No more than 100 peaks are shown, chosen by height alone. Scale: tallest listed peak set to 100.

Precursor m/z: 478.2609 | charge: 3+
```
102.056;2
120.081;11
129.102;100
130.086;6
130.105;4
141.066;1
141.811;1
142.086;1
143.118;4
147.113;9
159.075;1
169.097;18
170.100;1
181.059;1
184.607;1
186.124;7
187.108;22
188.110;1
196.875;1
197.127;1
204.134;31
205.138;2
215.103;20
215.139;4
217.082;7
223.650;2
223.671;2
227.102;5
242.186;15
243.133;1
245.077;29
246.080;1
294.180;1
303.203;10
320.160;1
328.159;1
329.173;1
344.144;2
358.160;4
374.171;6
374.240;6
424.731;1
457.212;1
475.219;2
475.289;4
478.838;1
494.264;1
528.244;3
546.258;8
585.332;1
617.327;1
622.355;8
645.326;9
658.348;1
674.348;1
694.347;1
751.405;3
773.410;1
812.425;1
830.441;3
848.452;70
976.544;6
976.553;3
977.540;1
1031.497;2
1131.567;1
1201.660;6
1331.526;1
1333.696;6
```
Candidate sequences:
1. VDELKPEFTAVGK: very strong
Modifications: none; Elemental formula: C65H105N15O21; Calculated monoisotopic mass: 1431.7609 Da; Mass error: -0.1 ppm; Intensity explained: 88%; Source protein: Uncharacterized protein (BJF96_g993, A0A2J8FT54); Location: 267-279; Taxon: Verticillium dahliae; Order not fixed by the main ion series: none
Peak labels:
* 102.056 = E immonium
* 120.081 = F immonium
* 129.102 = y1-H2O
* 130.086 = y1-NH3
* 130.105 = y1-H2O isotope
* 147.113 = y1
* 186.124 = y2-H2O
* 187.108 = a2
* 188.110 = a2 isotope
* 204.134 = y2
* 205.138 = y2 isotope
* 215.103 = b2
* 215.139 = int EL-CO
* 217.082 = int DE-CO
* 227.102 = int PE
* 242.186 = int LK
* 243.133 = int EL
* 245.077 = int DE
* 246.080 = int DE isotope
* 303.203 = y3
* 320.160 = int FTA
* 344.144 = b3
* 358.160 = int DEL
* 374.171 = int PEF
* 374.240 = y4
* 424.731 = y8++
* 475.219 = int PEFT
* 475.289 = y5
* 546.258 = int PEFTA
* 585.332 = b5
* 622.355 = y6
* 645.326 = int PEFTAV
* 658.348 = y12-H2O++
* 751.405 = y7
* 830.441 = y8-H2O
* 848.452 = y8
* 976.544 = y9
* 977.540 = y9 isotope
* 1201.660 = y11-NH3
* 1333.696 = y12

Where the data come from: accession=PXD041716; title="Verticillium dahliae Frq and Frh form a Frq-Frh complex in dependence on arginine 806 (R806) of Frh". The sample comes from Verticillium dahliae JR2. The proteins underwent trypsin digestion. Tandem mass spectra were obtained on Q Exactive HF. Fragment m/z values are singly charged equivalents where a charge could be assigned, and as recorded otherwise.